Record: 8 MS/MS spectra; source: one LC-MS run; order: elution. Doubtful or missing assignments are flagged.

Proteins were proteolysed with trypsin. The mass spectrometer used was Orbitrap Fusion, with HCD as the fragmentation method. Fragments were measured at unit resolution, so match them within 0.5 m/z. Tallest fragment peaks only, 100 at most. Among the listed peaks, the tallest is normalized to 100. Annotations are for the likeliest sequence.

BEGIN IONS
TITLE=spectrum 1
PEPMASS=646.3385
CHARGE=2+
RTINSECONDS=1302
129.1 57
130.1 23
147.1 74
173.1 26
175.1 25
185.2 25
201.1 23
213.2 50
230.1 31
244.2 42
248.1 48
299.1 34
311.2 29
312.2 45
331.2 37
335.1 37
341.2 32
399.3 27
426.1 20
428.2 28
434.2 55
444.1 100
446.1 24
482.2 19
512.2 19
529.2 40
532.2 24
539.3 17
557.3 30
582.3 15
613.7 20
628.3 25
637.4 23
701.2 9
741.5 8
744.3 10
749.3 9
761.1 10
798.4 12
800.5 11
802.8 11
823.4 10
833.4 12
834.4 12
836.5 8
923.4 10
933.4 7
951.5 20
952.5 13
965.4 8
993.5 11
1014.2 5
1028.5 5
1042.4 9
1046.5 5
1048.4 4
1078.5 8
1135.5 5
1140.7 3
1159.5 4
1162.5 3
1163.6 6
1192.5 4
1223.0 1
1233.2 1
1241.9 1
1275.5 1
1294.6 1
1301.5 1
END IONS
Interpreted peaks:
y1 +K: 147.1
y2 +P: 244.2
y3 +P: 341.2
y5 +TS: 529.2
y9: 993.5
y11 +AA: 1135.5
b3 +RAA: 299.1
b4 +F: 446.1
b9: 951.5
b10 +P: 1048.4
y5-NH3: 512.2
y10-H2O: 1046.5
b9-H2O: 933.4
a1: 129.1
a9: 923.4
y4 or b4-H2O: 428.2
prec-H2O 2+: 637.4
b9 13C: 952.5
Call: RAAFSETTSPPK (0.95)
Molecular formula: C56H90N16O19
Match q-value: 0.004
Organism: Mus musculus

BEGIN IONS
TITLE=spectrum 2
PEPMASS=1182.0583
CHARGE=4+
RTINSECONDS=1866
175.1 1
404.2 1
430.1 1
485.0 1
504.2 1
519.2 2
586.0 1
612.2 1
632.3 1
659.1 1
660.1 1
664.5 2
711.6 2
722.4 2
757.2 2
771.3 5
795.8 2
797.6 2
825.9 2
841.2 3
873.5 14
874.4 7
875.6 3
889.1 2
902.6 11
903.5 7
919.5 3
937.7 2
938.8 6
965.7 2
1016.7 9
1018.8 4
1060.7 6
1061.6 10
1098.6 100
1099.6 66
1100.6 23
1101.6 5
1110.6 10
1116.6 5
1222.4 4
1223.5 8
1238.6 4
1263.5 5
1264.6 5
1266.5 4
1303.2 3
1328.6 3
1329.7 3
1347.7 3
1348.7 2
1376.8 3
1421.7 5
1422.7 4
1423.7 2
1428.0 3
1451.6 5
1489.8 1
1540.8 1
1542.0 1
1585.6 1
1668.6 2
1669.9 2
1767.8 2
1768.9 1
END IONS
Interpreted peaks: none
Call: none found

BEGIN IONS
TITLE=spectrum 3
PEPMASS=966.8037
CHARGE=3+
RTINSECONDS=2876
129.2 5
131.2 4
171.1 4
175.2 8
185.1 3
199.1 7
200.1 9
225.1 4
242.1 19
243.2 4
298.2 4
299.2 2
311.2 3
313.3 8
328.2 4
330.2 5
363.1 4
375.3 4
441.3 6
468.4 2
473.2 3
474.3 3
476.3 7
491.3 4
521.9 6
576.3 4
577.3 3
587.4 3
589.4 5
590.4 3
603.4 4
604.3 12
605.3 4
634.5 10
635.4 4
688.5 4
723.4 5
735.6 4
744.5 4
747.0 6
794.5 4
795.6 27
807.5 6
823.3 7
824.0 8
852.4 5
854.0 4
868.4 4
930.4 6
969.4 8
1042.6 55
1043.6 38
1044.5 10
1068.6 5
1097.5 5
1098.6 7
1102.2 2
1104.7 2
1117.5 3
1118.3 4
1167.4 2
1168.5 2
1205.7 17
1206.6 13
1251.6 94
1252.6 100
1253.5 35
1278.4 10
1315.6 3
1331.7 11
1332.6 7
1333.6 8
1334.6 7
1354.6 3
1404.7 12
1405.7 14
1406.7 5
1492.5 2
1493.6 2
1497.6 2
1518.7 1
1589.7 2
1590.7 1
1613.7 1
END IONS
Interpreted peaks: none
Call: no peptide assigned

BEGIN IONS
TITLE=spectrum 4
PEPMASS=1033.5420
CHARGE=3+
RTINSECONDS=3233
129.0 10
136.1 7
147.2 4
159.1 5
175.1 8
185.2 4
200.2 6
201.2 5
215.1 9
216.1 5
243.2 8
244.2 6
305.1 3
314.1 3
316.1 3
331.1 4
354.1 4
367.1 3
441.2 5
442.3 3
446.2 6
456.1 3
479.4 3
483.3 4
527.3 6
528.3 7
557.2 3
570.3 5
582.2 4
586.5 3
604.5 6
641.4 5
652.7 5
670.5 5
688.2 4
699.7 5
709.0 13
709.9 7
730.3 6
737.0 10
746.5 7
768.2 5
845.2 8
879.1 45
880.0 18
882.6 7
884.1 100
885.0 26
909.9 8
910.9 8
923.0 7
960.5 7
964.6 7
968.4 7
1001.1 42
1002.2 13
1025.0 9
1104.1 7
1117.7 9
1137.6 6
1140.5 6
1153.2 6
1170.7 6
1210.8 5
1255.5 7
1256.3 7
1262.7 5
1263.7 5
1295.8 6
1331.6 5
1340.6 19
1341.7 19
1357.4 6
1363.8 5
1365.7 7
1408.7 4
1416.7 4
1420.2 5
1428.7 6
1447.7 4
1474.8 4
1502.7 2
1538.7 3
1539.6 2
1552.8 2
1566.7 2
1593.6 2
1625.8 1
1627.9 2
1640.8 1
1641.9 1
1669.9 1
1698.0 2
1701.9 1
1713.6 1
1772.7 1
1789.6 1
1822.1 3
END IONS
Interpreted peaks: none
Call: unidentified

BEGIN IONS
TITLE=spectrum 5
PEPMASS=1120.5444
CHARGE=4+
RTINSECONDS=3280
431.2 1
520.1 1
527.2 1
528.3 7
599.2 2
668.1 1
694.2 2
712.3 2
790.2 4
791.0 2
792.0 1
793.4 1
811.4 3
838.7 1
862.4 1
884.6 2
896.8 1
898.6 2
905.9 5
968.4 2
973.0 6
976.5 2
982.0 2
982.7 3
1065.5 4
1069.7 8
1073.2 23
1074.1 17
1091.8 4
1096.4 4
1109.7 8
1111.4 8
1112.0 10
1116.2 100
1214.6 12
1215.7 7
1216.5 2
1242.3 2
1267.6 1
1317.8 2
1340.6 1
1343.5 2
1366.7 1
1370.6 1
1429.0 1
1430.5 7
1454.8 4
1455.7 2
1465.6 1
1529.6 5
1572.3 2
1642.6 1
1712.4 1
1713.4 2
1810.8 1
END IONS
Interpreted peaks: none
Call: no peptide assigned

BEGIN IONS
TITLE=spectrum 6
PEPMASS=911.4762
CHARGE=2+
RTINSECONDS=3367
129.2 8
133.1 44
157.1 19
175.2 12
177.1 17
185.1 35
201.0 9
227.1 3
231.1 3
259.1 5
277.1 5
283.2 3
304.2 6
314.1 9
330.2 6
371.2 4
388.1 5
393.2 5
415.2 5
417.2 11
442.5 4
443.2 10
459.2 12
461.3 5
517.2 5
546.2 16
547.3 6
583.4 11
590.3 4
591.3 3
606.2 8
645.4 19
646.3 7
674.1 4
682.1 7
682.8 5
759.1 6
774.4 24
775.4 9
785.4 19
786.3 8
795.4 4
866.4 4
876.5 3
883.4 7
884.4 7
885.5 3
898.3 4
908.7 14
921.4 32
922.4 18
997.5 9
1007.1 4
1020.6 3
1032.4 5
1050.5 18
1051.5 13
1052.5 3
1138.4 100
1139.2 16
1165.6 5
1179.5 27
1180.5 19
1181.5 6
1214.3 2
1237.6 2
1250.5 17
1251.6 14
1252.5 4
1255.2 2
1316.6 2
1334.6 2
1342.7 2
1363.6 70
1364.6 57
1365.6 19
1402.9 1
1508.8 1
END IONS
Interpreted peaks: none
Call: no confident match

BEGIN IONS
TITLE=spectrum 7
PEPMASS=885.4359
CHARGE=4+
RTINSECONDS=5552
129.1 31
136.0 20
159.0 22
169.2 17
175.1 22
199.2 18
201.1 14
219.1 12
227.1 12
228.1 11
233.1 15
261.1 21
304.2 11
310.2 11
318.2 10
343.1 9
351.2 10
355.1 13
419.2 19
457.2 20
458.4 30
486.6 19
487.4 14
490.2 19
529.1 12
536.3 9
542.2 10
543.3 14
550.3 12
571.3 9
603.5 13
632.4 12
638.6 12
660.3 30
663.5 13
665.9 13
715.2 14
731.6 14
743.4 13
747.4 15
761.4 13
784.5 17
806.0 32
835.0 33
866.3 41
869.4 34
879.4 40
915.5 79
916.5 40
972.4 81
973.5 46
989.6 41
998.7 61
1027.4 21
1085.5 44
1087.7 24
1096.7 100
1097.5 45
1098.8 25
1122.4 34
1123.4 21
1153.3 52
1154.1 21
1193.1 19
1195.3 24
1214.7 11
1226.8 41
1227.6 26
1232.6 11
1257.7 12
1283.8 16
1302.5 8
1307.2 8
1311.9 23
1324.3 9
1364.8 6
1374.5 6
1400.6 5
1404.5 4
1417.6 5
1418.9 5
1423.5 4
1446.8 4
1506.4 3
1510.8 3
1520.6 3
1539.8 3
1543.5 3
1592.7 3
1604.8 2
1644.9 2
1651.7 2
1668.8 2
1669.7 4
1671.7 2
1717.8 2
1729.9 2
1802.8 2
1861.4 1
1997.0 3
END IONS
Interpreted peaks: none
Call: not identified

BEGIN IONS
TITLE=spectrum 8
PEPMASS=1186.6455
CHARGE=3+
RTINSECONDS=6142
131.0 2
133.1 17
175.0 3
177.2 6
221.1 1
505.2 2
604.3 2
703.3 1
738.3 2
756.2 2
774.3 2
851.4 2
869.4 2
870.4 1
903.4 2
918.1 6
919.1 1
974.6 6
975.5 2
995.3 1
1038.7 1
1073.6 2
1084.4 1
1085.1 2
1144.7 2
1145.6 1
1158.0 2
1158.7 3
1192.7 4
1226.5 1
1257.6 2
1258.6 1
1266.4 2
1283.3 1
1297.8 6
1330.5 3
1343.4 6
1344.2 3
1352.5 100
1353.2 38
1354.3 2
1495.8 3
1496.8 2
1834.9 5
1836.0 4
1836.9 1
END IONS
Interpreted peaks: none
Call: no confident match